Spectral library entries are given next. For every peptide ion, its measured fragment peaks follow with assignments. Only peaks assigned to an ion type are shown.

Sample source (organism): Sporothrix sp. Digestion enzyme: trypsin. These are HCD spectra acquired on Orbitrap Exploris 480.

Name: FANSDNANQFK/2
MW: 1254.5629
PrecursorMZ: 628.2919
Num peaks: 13
120.081 999 immonium F
129.102 360 y_1-H2O
130.087 87 y_1-NH3
147.113 207 y_1
191.118 380 a_2
219.113 206 b_2
294.182 93 y_2
536.287 86 y_4
721.363 91 y_6
836.391 91 y_7
923.425 151 y_8
1020.448 85 y_9-NH3
1037.468 160 y_9
Probability correct: 99%